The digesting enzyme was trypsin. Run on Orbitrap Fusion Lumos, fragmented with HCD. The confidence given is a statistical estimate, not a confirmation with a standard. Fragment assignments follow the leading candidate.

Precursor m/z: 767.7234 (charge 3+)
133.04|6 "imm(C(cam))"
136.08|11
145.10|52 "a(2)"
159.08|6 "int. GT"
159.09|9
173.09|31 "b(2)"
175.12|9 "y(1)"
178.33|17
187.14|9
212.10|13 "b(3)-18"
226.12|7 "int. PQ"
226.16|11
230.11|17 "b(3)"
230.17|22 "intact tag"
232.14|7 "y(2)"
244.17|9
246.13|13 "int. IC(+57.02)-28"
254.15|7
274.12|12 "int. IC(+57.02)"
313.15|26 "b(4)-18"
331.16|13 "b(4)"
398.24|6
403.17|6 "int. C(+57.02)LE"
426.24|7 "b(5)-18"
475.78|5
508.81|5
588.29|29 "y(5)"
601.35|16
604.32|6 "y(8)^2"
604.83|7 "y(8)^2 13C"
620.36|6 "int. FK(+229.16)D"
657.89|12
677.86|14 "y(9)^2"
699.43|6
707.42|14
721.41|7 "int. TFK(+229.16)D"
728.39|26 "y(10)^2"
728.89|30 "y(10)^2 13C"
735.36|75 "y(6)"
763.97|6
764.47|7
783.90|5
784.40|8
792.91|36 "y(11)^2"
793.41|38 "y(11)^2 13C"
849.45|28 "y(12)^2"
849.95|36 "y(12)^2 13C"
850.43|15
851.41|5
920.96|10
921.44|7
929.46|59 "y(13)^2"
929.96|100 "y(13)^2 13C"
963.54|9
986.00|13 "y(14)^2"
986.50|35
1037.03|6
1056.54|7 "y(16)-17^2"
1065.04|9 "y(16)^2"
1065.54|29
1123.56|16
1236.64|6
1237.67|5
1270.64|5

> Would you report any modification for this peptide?
Yes, the peptide bears carbamidomethylation on C6 and a TMT 6/10/11-plex tag on K11.

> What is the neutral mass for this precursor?
The value is 2300.148 Da, the product of (m/z − 1.00728) and 3.

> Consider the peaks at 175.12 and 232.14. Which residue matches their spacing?
The spacing comes out at 57.02. That corresponds to glycine (G), residue mass 57.02.

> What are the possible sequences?
TAGTIC(+57.02)LETFK(+229.16)DFPQMGR
Match confidence: confident, 99%

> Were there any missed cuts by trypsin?
Missed sites: 1, after K11.

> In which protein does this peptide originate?
Eukaryotic peptide chain release factor GTP-binding subunit ERF3B (GSPT2, Q8IYD1), residues 588 to 605; it is shared, with other genes numbering 1.